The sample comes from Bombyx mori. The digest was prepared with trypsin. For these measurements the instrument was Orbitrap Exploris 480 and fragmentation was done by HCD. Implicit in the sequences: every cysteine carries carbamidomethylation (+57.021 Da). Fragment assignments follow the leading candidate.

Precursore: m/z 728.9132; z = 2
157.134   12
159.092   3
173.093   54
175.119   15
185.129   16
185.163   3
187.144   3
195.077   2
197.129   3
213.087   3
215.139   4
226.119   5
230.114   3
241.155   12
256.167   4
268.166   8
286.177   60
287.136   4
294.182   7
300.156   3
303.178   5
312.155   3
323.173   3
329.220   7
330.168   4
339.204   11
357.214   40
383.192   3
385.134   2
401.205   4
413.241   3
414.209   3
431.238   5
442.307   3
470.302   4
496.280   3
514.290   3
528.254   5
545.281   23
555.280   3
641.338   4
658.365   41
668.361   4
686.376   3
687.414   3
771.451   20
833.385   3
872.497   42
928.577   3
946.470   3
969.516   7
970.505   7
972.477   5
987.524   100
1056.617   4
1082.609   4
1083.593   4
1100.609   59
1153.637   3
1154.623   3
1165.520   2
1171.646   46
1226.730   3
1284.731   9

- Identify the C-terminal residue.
  Arginine, R.

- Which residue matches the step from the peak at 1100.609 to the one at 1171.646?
  Between the peaks lies a gap of 71.037, matching alanine (A), for which the residue mass is 71.037.

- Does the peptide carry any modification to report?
  Modifications to report: none.

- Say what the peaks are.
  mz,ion
157.134,int AL-CO
173.093,b2
175.119,y1
185.129,int AL
187.144,int TI-CO
197.129,int TI-H2O
215.139,int TI
256.167,int ALA
268.166,b3-H2O
286.177,b3
300.156,int AID
303.178,y2
312.155,int IDT-H2O
329.220,a4
330.168,int IDT
339.204,b4-H2O
357.214,b4
401.205,int AIDT
413.241,int LAID
414.209,y3-NH3
431.238,y3
442.307,a5
470.302,b5
528.254,y4-NH3
545.281,y4
641.338,y5-NH3
658.365,y5
668.361,b7-H2O
686.376,b7
771.451,y6
872.497,y7
969.516,y8-H2O
970.505,y8-NH3
987.524,y8
1100.609,y9
1153.637,y10-H2O
1171.646,y10
1284.731,y11

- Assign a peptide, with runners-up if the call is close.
  TALAIDTIINQQR
Certainty: 0.99

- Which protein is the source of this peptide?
  ATP synthase subunit alpha (692926, Q2F5T3), residues 217 to 229.

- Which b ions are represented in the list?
  b2, b3, b4, b5 and b7.

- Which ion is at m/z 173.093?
  m/z 173.093 is labelled b2, which refers to the first 2 residues (TA), charge 1+.

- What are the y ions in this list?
  y1, y2, y3, y4, y5, y6, y7, y8, y9, y10 and y11.